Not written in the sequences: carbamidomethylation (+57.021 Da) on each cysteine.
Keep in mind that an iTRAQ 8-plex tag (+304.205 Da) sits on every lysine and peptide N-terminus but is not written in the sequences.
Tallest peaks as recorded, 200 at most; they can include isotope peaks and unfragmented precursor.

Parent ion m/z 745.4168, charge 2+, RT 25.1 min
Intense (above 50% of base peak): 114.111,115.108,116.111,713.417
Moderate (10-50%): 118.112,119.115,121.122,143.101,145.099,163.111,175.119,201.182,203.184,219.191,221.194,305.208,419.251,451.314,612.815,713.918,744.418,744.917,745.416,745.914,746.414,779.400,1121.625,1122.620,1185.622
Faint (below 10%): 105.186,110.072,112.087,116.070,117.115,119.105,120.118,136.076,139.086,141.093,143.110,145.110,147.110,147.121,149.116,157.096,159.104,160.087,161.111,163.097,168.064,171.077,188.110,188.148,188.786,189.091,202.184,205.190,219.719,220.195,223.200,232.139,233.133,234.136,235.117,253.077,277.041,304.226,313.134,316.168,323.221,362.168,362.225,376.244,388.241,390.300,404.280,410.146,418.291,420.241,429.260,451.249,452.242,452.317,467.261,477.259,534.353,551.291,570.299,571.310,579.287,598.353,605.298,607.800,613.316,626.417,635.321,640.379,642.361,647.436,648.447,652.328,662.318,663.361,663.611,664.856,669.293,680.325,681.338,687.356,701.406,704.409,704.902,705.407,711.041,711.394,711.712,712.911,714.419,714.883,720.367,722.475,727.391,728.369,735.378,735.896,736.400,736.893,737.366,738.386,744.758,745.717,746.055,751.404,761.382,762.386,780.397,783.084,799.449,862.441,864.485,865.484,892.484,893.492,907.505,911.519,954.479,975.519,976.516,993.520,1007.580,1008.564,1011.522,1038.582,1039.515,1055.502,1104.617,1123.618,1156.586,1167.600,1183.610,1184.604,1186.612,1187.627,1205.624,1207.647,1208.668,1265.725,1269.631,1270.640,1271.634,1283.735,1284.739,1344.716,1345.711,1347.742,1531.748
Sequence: NCTVIM(ox)K
Est. probability: 0.90
Modifications: oxidation on M6 | Formula: C49[13C]14H112N16[15N]2O18S2 | Error: -4.2 ppm | Explained intensity: 55% | Bond coverage: 6 of 6 | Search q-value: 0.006 | From protein: Xylose isomerase (C7M84_007987, A0A3R7PJ76) | Position in protein: 587-593 | Taxon: Penaeus vannamei | Measured neutral mass: 1488.819 Da
Fragment ions: 114.111 (reporter), 115.108 (reporter), 116.111 (reporter), 117.115 (reporter), 118.112 (reporter), 119.105 (reporter), 119.115 (reporter), 120.118 (reporter), 121.122 (reporter), 305.208 (whole tag), 419.251 (b1), 451.314 (y1), 452.317 (y1 isotope), 534.353 (y2-CH4SO), 551.291 (a2), 579.287 (b2), 598.353 (y2), 647.436 (y3-CH4SO), 652.328 (a3), 662.318 (b3-H2O), 680.325 (b3), 713.417 (p-CH4SO 2+), 713.918 (p-CH4SO 2+ isotope), 714.419 (p-CH4SO 2+ 2nd isotope), 736.400 (p-H2O 2+), 736.893 (p-NH3 2+), 745.416 (p 2+), 745.914 (p 2+ isotope), 746.414 (p 2+ 2nd isotope), 751.404 (a4), 761.382 (b4-H2O), 762.386 (b4-H2O isotope), 779.400 (b4), 780.397 (b4 isotope), 864.485 (a5), 865.484 (a5 isotope), 892.484 (b5), 893.492 (b5 isotope), 975.519 (b6-CH4SO), 976.516 (b6-CH4SO isotope), 1007.580 (y6-CH4SO), 1011.522 (a6), 1039.515 (b6)

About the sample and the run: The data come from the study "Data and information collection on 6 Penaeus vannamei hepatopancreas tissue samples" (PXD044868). The sample derives from Penaeus vannamei. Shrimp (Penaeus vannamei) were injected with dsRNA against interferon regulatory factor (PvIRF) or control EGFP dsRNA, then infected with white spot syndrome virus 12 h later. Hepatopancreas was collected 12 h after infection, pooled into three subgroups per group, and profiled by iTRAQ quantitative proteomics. Experimental condition: material: hepatopancreas; treatment: white spot syndrome virus infection; time: 12 h post infection. Enzyme used for proteolysis: trypsin. The instrument used was Q Exactive HF.